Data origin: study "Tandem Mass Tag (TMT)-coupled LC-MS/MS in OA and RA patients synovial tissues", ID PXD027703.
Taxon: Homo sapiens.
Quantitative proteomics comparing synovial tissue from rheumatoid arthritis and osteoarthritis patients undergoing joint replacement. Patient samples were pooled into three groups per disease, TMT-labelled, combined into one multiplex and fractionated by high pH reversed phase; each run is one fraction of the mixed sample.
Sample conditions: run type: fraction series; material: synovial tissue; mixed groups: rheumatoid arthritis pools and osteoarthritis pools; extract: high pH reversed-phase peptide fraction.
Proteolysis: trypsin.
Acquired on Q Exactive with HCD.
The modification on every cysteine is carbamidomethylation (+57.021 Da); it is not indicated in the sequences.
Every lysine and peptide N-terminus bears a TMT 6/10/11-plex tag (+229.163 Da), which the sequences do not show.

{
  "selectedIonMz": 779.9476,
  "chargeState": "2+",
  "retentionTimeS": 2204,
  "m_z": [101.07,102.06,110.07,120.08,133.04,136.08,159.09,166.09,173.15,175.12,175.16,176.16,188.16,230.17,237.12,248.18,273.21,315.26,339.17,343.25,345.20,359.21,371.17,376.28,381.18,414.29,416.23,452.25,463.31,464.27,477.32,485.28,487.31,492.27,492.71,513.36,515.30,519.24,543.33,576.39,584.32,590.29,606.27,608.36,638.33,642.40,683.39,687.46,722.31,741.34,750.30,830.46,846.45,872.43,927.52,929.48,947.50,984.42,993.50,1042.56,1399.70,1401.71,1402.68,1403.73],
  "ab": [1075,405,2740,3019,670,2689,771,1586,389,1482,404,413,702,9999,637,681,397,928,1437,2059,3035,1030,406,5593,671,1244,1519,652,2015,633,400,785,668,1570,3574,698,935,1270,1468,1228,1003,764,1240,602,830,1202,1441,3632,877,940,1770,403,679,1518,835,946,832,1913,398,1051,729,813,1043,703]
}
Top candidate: DFPPADPTIK (0.90)
Molecular formula: C67[13C]8H117N13[15N]2O20; Explained intensity: 34%; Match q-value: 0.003; Protein: Glutathione S-transferase theta-1 (GSTT1, P30711); Residues: 219-228; Species: Homo sapiens; Neutral mass: 1557.881 Da; Order taken from the database: P3-D6, P7-I9
What each peak is: Imm-F 120.08, cleaved tag 230.17, b1 345.20, y1 376.28, internal-PPAD 381.18, a2 464.27, b2 492.27, y4 687.46, b6 872.43